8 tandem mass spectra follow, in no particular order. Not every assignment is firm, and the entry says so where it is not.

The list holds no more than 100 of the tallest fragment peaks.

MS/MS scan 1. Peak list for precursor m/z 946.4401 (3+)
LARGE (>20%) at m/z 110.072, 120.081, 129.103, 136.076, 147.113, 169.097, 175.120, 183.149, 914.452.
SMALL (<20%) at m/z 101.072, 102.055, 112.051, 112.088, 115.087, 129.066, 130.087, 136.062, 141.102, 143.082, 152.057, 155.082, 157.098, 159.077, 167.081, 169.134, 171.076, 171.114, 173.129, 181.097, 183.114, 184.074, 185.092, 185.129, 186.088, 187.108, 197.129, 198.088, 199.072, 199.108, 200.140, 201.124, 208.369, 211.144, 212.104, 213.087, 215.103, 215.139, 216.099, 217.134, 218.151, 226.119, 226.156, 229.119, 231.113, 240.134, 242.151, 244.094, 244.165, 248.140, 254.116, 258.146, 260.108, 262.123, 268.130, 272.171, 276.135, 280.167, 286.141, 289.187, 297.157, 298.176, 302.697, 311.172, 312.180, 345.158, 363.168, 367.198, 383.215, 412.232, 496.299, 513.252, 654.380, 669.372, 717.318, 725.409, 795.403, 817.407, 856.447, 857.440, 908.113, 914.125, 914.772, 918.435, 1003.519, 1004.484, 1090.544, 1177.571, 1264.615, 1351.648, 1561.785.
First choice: QFSVS[Phospho]PSTFQSPISSSSFMASALAHR, likely, 75% or QFSVSPSTFQS[Phospho]PISSSSFMASALAHR, unlikely, 15%
Protein: 2-oxoglutarate reductase (NCU01439, Q7RWH3)
Fragment annotation, taking the likeliest candidate: 101.07 -> a1 | 110.07 -> Imm-H | 112.09 -> Imm-R-NH3 | 120.08 -> Imm-F | 175.12 -> y1 | 248.14 -> a2 | 268.13 -> internal-PST-H2O | 276.14 -> b2 | 280.17 -> internal-SPI-H2O | 286.14 -> internal-PST | 298.18 -> internal-SPI | 312.18 -> y2 | 345.16 -> b3-H2O | 363.17 -> b3 | 383.22 -> y3 | 496.30 -> y4 | 654.38 -> y6 | 725.41 -> y7 | 856.45 -> y8 | 1003.52 -> y9 | 1004.48 -> y19-NH3^2 | 1090.54 -> y10 | 1177.57 -> y11 | 1264.62 -> y12 | 1351.65 -> y13 | 1561.79 -> y15

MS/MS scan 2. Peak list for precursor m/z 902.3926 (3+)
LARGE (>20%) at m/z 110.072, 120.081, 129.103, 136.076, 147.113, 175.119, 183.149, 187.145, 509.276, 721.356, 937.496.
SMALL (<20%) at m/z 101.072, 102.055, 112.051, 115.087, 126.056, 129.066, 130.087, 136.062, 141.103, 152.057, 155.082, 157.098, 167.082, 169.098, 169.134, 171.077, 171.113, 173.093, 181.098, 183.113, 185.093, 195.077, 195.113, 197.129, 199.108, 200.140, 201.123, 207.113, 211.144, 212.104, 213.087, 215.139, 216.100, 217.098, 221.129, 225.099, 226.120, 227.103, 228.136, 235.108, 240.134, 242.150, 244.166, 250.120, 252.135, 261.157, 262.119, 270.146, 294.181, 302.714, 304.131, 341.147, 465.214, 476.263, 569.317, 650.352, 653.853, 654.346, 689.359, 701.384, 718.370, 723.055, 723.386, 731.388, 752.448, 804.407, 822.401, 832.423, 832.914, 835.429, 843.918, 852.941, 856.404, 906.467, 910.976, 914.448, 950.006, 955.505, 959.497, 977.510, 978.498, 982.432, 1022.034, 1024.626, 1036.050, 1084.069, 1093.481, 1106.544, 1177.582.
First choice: S[Phospho]SSGTVKFDETFNIQC[Carbamidomethyl]TPDSQFK picked at isotope +2, unlikely, 20% or SSSGTVKFDET[Phospho]FNIQC[Carbamidomethyl]TPDSQFK picked at isotope +2, unlikely, 20% or SS[Phospho]SGTVKFDETFNIQC[Carbamidomethyl]TPDSQFK picked at isotope +2, unlikely, 15% or SSS[Phospho]GTVKFDETFNIQC[Carbamidomethyl]TPDSQFK picked at isotope +2, unlikely, 10%
Fragment annotation, taking the likeliest candidate: 101.07 -> Imm-Q | 102.06 -> Imm-E | 120.08 -> Imm-F | 129.10 -> y1-H2O | 130.09 -> y1-NH3 | 147.11 -> y1 | 294.18 -> y2 | 509.28 -> y4 | 721.36 -> y6 | 822.40 -> y7 | 982.43 -> y8

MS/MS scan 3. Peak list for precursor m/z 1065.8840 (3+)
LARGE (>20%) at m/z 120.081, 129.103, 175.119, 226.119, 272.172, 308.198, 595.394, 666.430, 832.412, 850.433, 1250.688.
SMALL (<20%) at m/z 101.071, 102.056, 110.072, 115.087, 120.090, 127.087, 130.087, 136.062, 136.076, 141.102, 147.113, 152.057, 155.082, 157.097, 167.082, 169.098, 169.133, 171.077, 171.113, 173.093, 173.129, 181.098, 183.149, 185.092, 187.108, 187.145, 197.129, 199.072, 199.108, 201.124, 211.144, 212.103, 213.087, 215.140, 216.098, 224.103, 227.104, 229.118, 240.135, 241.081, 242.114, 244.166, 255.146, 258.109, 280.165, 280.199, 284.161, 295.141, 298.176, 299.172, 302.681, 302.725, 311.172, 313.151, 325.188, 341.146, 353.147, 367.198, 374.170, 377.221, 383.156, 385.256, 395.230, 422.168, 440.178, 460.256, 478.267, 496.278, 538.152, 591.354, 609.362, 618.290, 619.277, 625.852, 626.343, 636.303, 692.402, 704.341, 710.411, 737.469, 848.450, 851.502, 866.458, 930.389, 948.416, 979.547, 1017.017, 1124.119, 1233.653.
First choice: GPSES[Phospho]PVTLPPISTITSSLPSSQNAAPLLPR picked at isotope +1, probable, 85%
Calculated mass: 3193.6272 Da; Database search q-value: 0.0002; Protein: Homeobox domain-containing protein (NCU03266, Q7SEG2)
Fragment annotation: 101.07 -> Imm-Q | 102.06 -> Imm-E | 127.09 -> a2 | 155.08 -> b2 | 175.12 -> y1 | 224.10 -> b3-H2O | 240.14 -> internal-AAP | 242.11 -> b3 | 255.15 -> y2-NH3 | 272.17 -> y2 | 280.17 -> internal-PVT-H2O | 298.18 -> internal-PVT | 308.20 -> internal-LPP | 353.15 -> b4-H2O | 385.26 -> y3 | 395.23 -> internal-PPIS | 440.18 -> b5-H3PO4 | 496.28 -> internal-PPIST | 538.15 -> b5 | 595.39 -> y5 | 609.36 -> internal-PPISTI | 625.85 -> y12^2 | 636.30 -> b7-H3PO4 | 666.43 -> y6 | 737.47 -> y7 | 850.43 -> b9-H3PO4 | 948.42 -> b9 | 1124.12 -> y22^2 | 1233.65 -> y12-NH3 | 1250.69 -> y12

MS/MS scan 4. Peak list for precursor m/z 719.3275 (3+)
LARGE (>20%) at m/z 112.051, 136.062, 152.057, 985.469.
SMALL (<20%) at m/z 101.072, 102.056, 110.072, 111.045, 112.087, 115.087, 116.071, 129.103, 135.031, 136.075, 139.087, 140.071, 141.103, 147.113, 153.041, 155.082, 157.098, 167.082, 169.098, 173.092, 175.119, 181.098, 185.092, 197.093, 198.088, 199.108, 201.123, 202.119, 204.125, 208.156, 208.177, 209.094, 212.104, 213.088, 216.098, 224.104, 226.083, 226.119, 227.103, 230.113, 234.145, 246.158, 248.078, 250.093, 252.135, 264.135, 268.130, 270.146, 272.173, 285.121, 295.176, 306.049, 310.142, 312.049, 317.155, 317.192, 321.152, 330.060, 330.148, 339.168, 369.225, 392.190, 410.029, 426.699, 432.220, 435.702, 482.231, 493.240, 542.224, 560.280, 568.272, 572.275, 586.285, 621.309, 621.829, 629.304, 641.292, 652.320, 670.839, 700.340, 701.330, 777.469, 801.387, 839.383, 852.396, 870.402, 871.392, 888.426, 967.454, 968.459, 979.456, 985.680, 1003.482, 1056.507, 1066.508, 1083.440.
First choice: QTPATSSQSLAPSTAS[Phospho]QDAAR picked at isotope +1, probable, 90% or QTPATSSQSLAPS[Phospho]TASQDAAR picked at isotope +1, unlikely, 5%
Calculated mass: 2153.9590 Da; Protein: UBA domain-containing protein 3 (NCU01150, Q1K754)
Fragment annotation, taking the likeliest candidate: 101.07 -> a1 | 112.09 -> Imm-R-NH3 | 175.12 -> y1 | 202.12 -> a2 | 212.10 -> b2-H2O | 213.09 -> b2-NH3 | 230.11 -> b2 | 246.16 -> y2 | 252.14 -> internal-TPA-H2O | 270.15 -> internal-TPA | 310.14 -> b3-NH3 | 317.19 -> y3 | 432.22 -> y4 | 482.23 -> b5-NH3 | 493.24 -> y10-H3PO4^2 | 542.22 -> y10^2 | 560.28 -> y5 | 568.27 -> b6-H2O | 586.29 -> b6 | 629.30 -> y6-H3PO4 | 700.34 -> y7-H3PO4 | 801.39 -> b8 | 870.40 -> b9-H2O | 871.39 -> b9-NH3 | 888.43 -> y9-H3PO4 | 985.47 -> y10-H3PO4 | 1056.51 -> y11-H3PO4 | 1083.44 -> y10

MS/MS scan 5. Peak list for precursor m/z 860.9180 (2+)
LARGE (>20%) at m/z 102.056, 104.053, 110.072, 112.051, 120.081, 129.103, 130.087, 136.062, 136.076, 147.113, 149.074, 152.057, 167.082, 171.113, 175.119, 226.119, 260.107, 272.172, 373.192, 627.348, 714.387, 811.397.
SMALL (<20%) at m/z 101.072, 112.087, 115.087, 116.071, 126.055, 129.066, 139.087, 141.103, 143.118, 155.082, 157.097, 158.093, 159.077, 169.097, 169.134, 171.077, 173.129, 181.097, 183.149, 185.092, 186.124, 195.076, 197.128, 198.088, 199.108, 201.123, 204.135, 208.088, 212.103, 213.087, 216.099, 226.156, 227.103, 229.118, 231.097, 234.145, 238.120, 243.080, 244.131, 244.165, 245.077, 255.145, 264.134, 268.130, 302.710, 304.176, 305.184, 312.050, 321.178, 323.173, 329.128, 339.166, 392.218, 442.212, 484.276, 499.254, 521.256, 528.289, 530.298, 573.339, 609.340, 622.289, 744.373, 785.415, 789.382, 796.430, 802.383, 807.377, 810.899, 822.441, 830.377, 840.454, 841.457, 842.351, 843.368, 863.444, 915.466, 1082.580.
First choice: MQLVS[Phospho]PSLASPPQTGK, confident, 98%
Calculated mass: 1719.8267 Da; Error: -3.0 ppm; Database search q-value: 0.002; Protein: Uncharacterized protein (NCU03035, Q7SDH3)
Fragment annotation: 101.07 -> Imm-Q | 104.05 -> Imm-M | 129.10 -> y1-H2O | 130.09 -> y1-NH3 | 147.11 -> y1 | 186.12 -> y2-H2O | 204.14 -> y2 | 243.08 -> b2-NH3 | 260.11 -> b2 | 305.18 -> y3 | 323.17 -> internal-PPQ | 373.19 -> b3 | 530.30 -> y5 | 609.34 -> y6-H2O | 627.35 -> y6 | 714.39 -> y7 | 785.42 -> y8 | 1082.58 -> y11

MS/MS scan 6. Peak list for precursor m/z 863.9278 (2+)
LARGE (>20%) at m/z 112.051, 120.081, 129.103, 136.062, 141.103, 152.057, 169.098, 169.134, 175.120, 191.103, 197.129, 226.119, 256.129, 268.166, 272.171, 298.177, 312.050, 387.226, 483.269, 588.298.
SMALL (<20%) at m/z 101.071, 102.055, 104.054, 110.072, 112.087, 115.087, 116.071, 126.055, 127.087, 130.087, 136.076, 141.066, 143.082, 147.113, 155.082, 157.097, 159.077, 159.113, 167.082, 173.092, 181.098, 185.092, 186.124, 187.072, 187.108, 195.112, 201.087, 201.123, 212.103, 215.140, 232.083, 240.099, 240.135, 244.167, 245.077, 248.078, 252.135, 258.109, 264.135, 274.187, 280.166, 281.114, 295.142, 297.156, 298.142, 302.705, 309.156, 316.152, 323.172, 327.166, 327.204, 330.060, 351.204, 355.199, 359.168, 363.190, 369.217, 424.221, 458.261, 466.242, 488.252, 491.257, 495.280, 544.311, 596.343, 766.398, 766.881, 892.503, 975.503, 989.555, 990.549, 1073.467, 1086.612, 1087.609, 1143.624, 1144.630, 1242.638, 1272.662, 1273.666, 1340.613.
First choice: SVS[Phospho]VEGPPPGAAIPPNR picked at isotope +2, possible, 55% or S[Phospho]VSVEGPPPGAAIPPNR picked at isotope +2, possible, 40%
Protein: DUF8004 domain-containing protein (NCU10529, V5IQC9)
Fragment annotation, taking the likeliest candidate: 102.06 -> Imm-E | 112.09 -> Imm-R-NH3 | 159.11 -> a2 | 169.10 -> b2-H2O | 175.12 -> y1 | 187.11 -> b2 | 256.13 -> b3-H3PO4 | 355.20 -> b4-H3PO4 | 466.24 -> y4-NH3 | 483.27 -> y4 | 495.28 -> y10^2 | 596.34 -> y5 | 892.50 -> y9 | 989.56 -> y10 | 1086.61 -> y11 | 1087.61 -> y11 13C | 1143.62 -> y12 | 1144.63 -> y12 13C | 1272.66 -> y13 | 1273.67 -> y13 13C

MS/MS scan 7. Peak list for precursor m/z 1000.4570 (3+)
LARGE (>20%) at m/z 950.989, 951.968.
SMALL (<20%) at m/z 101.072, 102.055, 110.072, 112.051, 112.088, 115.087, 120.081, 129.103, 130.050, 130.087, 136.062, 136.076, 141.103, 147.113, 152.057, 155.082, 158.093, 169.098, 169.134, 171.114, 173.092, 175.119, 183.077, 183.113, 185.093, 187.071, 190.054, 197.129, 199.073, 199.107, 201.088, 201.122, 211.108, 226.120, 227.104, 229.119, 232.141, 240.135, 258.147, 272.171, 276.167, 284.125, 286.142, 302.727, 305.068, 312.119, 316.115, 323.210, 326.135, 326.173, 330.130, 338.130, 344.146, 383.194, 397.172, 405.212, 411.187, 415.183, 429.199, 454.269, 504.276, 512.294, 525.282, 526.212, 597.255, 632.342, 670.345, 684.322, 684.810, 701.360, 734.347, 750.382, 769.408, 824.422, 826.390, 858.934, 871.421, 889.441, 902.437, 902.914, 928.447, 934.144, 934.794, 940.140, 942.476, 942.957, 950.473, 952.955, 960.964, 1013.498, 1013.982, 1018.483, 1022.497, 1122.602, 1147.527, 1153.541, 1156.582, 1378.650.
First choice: EAEVDAELPVEKTDVQEESTS[Phospho]QVETR picked at isotope +1, possible, 60% or EAEVDAELPVEKTDVQEES[Phospho]TSQVETR picked at isotope +1, unlikely, 25% or EAEVDAELPVEKTDVQEEST[Phospho]SQVETR picked at isotope +1, unlikely, 10%
Protein: AMP-activated protein kinase glycogen-binding domain-containing protein (NCU06247, Q7SBR0)
Fragment annotation, taking the likeliest candidate: 101.07 -> Imm-Q | 102.06 -> a1 | 112.09 -> Imm-R-NH3 | 158.09 -> y1-NH3 | 173.09 -> a2 | 175.12 -> y1 | 183.08 -> b2-H2O | 201.09 -> b2 | 276.17 -> y2 | 286.14 -> internal-VDA | 312.12 -> b3-H2O | 316.12 -> internal-DAE | 326.14 -> internal-EVD-H2O | 326.17 -> internal-PVE | 330.13 -> b3 | 344.15 -> internal-EVD | 405.21 -> y3 | 411.19 -> b4-H2O | 415.18 -> internal-AEVD | 429.20 -> b4 | 454.27 -> internal-PVEK | 504.28 -> y4 | 526.21 -> b5-H2O | 597.26 -> b6-H2O | 632.34 -> y5 | 670.35 -> internal-PVEKTD | 701.36 -> y6-H3PO4 | 889.44 -> y8-H3PO4 | 1018.48 -> y9-H3PO4 | 1022.50 -> y18-H3PO4^2 | 1147.53 -> y10-H3PO4

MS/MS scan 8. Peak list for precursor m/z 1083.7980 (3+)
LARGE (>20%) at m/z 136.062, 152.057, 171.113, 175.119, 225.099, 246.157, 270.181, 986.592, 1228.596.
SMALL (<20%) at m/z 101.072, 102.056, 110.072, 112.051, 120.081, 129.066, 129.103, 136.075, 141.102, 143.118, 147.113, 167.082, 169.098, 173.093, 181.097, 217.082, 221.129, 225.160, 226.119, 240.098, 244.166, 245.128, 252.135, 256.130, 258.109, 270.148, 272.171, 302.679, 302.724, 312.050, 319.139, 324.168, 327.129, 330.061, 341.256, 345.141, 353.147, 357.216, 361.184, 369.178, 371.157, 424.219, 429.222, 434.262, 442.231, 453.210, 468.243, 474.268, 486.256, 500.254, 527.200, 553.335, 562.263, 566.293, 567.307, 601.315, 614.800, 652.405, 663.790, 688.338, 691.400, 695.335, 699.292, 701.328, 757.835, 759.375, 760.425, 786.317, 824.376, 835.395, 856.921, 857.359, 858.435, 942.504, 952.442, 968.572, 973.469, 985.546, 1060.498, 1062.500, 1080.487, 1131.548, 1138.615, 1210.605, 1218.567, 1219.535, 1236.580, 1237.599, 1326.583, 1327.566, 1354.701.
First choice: SHVELEEQQSS[Phospho]PTAATFPASDVASTAANS[Phospho]R picked at isotope +1, possible, 60% or SHVELEEQQS[Phospho]SPTAATFPASDVASTAANS[Phospho]R picked at isotope +1, unlikely, 20% or SHVELEEQQSSPTAAT[Phospho]FPASDVASTAANS[Phospho]R picked at isotope +1, unlikely, 10% or SHVELEEQQSSPT[Phospho]AATFPASDVASTAANS[Phospho]R picked at isotope +1, unlikely, 5%
Protein: PHD-type domain-containing protein (NCU00423, Q7RXT5)
Fragment annotation, taking the likeliest candidate: 101.07 -> Imm-Q | 102.06 -> Imm-E | 110.07 -> Imm-H | 120.08 -> Imm-F | 175.12 -> y1 | 225.10 -> b2 | 252.14 -> internal-PTA-H2O | 256.13 -> internal-PAS | 270.15 -> internal-PTA | 324.17 -> b3 | 371.16 -> internal-PASD | 429.22 -> y4-H3PO4 | 442.23 -> internal-PTAAT | 453.21 -> b4 | 500.25 -> y5-H3PO4 | 527.20 -> y4 | 566.29 -> b5 | 601.32 -> y6-H3PO4 | 614.80 -> y13-H3PO4^2 | 663.79 -> y13^2 | 688.34 -> y7-H3PO4 | 695.34 -> b6 | 699.29 -> y6 | 759.38 -> y8-H3PO4 | 786.32 -> y7 | 824.38 -> b7 | 857.36 -> y8 | 858.44 -> y9-H3PO4 | 952.44 -> b8 | 973.47 -> y10-H3PO4 | 1060.50 -> y11-H3PO4 | 1062.50 -> b9-H2O | 1080.49 -> b9 | 1131.55 -> y12-H3PO4 | 1228.60 -> y13-H3PO4 | 1326.58 -> y13

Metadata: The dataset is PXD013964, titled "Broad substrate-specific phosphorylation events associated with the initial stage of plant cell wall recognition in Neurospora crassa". The biological source of the sample is Neurospora crassa. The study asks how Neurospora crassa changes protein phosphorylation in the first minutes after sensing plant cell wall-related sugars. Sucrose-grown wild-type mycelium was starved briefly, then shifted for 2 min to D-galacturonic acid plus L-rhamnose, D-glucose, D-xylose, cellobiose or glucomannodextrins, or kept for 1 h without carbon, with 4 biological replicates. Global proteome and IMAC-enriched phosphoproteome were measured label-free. Digestion was done with trypsin. Spectra were acquired on Q Exactive.